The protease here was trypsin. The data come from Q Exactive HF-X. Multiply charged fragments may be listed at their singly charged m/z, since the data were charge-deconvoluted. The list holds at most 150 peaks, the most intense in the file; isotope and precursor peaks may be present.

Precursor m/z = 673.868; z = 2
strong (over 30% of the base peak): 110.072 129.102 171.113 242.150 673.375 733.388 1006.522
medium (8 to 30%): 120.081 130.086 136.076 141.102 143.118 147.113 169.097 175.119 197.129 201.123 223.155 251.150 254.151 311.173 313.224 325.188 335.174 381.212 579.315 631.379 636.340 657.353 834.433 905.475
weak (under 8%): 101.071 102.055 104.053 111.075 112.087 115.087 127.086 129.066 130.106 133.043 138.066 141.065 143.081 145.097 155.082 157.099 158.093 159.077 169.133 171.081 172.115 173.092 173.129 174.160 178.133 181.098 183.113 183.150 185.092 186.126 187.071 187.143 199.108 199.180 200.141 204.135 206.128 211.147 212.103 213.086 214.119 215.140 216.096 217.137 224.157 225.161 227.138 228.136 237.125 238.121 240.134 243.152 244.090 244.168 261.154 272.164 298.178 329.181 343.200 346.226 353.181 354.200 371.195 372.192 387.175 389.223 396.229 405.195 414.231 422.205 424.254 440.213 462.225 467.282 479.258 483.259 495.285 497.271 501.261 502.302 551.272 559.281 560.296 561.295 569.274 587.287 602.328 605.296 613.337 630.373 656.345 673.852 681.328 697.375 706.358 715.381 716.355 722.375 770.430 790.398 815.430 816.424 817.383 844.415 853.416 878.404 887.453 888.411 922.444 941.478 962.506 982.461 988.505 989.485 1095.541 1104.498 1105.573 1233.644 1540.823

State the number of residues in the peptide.
A total of 14 residues.

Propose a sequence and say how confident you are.
LGAVTATPGPTSFK
Certainty: 0.99

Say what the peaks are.
ion	m/z
y1	147.113
y3	381.212
y5	579.315
y6	636.340
y7	733.388
y8	834.433
y9	905.475
y10	1006.522
y13	1233.644
b2	171.113
b3	242.150
y1-H2O	129.102
y1-NH3	130.086
y7-H2O	715.381
y7-NH3	716.355
y8-H2O	816.424
y9-H2O	887.453
y10-H2O	988.505
y10-NH3	989.485
b5-H2O	424.254
a2	143.118
int GA-CO	101.071
int PG-CO	127.086
int GA	129.066
int TA-CO	145.097
int PG	155.082
int TA	173.092
int VT-CO	173.129
int TP-H2O	181.098
int VT-H2O	183.113
int TP	199.108
int VT	201.123
int GAV	228.136
int GAVT	329.181
int AVTA	343.200
int TPGP	353.181
int TATP	371.195
int PGPTS	440.213
int PGPTSF	587.287
Imm-F	120.081
y1-H2O iso1	130.106
b2 iso1	172.115
b3 iso1	243.152

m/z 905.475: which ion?
Assignment for m/z 905.475: y9, i.e. the last 9 residues (ATPGPTSFK), charge 1+.

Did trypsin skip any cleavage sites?
The peptide contains none.

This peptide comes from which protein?
Zinc finger protein 512 (Zfp512, A0A8I6A0X6), residues 5 to 18.